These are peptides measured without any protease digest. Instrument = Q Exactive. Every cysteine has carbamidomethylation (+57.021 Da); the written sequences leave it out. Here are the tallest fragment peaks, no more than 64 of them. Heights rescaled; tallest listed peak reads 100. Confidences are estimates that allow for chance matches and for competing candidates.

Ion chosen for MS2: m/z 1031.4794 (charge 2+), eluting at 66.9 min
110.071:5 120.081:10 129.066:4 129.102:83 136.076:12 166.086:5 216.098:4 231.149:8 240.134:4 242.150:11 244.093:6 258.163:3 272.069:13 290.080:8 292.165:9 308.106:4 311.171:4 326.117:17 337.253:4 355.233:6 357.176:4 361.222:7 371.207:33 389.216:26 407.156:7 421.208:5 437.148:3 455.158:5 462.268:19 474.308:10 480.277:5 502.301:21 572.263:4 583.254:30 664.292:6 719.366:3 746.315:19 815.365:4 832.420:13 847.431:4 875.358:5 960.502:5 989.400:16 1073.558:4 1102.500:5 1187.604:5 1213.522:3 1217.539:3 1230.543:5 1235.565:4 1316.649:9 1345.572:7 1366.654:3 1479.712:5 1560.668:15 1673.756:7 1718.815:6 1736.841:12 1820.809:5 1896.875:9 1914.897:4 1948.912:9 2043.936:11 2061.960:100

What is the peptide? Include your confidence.
(ac)-AKFLSQDQINEYKECF, 99%

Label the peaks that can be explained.
166.086: y1; 326.117: y2; 455.158: y3; 583.254: y4; 746.315: y5; 875.358: y6; 989.400: y7; 1230.543: y9; 1345.572: y10; 1560.668: y12; 1673.756: y13; 1820.809: y14; 1948.912: y15; 242.150: b2; 389.216: b3; 502.301: b4; 832.420: b7; 1073.558: b9; 1187.604: b10; 1316.649: b11; 1479.712: b12; 1736.841: b14; 1896.875: b15; 308.106: y2-H2O; 437.148: y3-H2O; 1213.522: y9-NH3; 371.207: b3-H2O; 361.222: a3; 474.308: a4; 2061.960: precursor; 216.098: int(SQ); 244.093: int(QD); 272.069: int(EC-H2O); 290.080: int(EC); 292.165: int(YK); 357.176: int(DQI); 407.156: int(NEY); 421.208: int(EYK); 120.081: immonium F; 136.076: immonium Y

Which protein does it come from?
Calmodulin-like protein 4 (Calml4, Q91WQ9), residues 2 to 17.